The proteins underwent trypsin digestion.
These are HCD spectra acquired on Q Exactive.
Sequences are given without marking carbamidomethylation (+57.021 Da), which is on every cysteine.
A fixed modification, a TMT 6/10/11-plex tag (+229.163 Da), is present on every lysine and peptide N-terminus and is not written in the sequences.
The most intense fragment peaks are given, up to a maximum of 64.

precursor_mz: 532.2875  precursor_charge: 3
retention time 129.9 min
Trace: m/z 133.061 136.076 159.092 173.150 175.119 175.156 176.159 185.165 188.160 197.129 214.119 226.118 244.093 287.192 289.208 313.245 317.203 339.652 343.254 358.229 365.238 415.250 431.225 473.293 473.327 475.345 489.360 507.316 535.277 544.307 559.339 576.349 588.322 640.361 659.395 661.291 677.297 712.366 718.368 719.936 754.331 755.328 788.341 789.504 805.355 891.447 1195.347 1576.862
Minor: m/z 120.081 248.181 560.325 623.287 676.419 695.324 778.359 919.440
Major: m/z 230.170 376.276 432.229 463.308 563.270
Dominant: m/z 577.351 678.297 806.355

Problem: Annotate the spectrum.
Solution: y1 (376.276), y2 (463.308), y3 (577.351), y4 (676.419), y5 (789.504), b1 (317.203), b2 (432.229), b3 (563.270), b4 (678.297), b5 (806.355), b6 (919.440), y3-H2O (559.339), y3-NH3 (560.325), y4-NH3 (659.395), b5-H2O (788.341), a1 (289.208), a3 (535.277), a5 (778.359), a6 (891.447), internal VN (214.119), internal DQ (244.093), tag ion (230.170)

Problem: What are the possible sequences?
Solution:
* SDMDQIVNSK | 0.99